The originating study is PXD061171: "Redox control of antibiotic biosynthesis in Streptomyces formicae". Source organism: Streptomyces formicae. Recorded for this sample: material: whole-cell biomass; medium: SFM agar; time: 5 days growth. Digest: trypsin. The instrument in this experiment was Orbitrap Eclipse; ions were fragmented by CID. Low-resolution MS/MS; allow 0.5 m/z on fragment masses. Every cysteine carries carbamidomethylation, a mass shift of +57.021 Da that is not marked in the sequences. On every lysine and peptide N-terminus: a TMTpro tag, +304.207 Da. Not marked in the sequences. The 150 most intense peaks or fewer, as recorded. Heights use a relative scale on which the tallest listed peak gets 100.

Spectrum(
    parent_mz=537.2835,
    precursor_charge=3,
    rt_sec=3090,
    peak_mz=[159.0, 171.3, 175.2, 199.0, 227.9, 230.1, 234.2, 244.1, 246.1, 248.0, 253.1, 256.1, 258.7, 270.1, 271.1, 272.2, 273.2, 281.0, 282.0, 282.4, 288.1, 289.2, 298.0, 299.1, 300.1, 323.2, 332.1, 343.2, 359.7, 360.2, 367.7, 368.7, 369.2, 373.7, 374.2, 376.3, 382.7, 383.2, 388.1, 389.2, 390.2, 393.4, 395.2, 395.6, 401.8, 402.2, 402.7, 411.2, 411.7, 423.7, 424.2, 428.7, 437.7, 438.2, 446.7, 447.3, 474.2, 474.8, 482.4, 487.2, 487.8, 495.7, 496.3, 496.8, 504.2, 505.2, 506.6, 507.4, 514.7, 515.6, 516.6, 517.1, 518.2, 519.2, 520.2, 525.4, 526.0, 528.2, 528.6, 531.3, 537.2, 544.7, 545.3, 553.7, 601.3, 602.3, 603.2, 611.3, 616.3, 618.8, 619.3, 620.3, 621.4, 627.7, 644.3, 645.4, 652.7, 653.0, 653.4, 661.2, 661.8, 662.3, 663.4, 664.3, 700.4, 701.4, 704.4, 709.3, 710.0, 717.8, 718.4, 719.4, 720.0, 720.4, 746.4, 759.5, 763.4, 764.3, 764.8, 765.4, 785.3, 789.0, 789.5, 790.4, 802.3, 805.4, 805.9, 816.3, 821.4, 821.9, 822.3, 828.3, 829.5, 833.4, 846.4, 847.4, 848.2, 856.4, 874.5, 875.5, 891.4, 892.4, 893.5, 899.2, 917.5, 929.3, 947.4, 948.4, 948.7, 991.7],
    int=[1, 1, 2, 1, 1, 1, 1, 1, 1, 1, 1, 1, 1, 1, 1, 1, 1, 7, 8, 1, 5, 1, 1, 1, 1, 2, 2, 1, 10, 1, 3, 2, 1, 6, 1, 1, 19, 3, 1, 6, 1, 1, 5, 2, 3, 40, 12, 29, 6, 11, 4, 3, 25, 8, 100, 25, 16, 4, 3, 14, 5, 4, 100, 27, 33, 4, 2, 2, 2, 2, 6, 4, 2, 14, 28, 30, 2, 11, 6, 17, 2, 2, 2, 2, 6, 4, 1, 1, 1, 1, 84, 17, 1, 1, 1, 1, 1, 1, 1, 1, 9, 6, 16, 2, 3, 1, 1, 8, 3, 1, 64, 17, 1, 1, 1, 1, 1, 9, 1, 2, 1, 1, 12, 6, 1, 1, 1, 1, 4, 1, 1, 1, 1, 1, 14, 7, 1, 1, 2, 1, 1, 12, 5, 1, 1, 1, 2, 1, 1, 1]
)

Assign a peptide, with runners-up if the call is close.
1. AASETGAVDDTLR, probability 0.99

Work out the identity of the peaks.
[(175.2, "y1"), (288.1, "y2"), (359.7, "y6(2+)"), (389.2, "y3"), (390.2, "y3+i"), (395.2, "y7(2+)"), (402.2, "b6-H2O(2+)"), (411.2, "b6(2+)"), (423.7, "y8(2+)"), (437.7, "b7-H2O(2+)"), (446.7, "b7(2+)"), (447.3, "b2"), (474.2, "y9(2+)"), (487.2, "y4-NH3 or b8-H2O(2+)"), (496.3, "b8(2+)"), (504.2, "y4"), (505.2, "y4+i"), (531.3, "precursor-H2O(3+)"), (544.7, "b9-H2O(2+)"), (601.3, "y5-H2O"), (619.3, "y5"), (620.3, "y5+i"), (661.8, "b11(2+)"), (663.4, "b4"), (664.3, "b4+i"), (700.4, "y6-H2O"), (701.4, "y6-H2O+i"), (709.3, "b12-H2O(2+)"), (718.4, "y6 or b12(2+)"), (764.3, "b5"), (789.5, "y7"), (790.4, "y7+i"), (821.4, "b6"), (846.4, "y8"), (847.4, "y8+i"), (892.4, "b7"), (893.5, "b7+i")]

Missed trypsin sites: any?
The peptide contains none.

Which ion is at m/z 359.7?
The ion observed at m/z 359.7 is y6(2+). It represents the last 6 residues (VDDTLR), charge 2+.

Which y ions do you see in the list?
y1, y2, y3, y4, y5, y6, y7, y8 and y9.